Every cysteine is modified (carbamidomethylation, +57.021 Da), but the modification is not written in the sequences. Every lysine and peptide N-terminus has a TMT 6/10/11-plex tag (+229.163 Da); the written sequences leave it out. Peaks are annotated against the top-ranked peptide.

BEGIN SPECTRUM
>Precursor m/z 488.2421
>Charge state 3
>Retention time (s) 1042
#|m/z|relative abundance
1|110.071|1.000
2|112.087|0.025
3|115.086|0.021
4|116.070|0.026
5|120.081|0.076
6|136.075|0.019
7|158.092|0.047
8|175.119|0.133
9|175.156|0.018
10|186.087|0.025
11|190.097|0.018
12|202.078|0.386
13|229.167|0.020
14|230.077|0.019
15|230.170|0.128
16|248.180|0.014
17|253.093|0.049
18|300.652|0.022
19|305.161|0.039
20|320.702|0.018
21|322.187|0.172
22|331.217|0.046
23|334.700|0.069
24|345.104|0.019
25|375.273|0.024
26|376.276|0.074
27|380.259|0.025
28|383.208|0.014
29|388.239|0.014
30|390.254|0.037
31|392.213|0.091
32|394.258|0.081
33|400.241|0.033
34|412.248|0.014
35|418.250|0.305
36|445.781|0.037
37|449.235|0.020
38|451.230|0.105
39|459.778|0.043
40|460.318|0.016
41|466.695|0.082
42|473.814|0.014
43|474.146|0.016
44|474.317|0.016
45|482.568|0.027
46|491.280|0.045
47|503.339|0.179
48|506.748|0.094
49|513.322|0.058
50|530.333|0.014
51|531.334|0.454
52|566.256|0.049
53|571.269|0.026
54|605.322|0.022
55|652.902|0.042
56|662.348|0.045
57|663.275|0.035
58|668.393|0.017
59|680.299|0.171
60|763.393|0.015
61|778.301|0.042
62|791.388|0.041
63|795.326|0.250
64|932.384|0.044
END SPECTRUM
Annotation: 175.119 y1 +R, 322.187 y2 +F, 451.230 y3 +E, 566.256 y4 +D, 680.299 y5 +N, 795.326 y6 +D, 932.384 y7 +H, 466.695 y7^2, 331.217 b1 +T, 418.250 b2 +S, 531.334 b3 +L, 668.393 b4 +H, 334.700 b4^2, 392.213 b5^2 +D, 449.235 b6^2 +N, 506.748 b7^2 +D, 571.269 b8^2 +E, 158.092 y1-17, 305.161 y2-17, 663.275 y5-17, 778.301 y6-17, 400.241 b2-18, 513.322 b3-18, 383.208 b5-18^2, 390.254 a2, 503.339 a3, 482.568 prec-17^3, 230.077 internal DN, 253.093 internal HD, 345.104 internal DND, 474.146 internal DNDE, 110.071 imm. H, 112.087 imm. R-17, 120.081 imm. F, 230.170 tag ion
Peptide candidates: {"TSLHDNDEFR": 0.99}
Modified residues: only the fixed ones
Precursor error: -0.4 ppm
Share of listed intensity explained: 77%
Backbone bonds with an ion: 9 of 9
Residues the ladder does not order: none

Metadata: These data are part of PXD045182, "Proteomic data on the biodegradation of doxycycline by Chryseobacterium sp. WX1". This sample is of Chryseobacterium sp. P567 origin. Conditions of this sample: strain: WX1; material: cells; time: 24 h; medium: doxycycline degradation medium. Protease: trypsin. Acquired on Orbitrap Exploris 480 with HCD.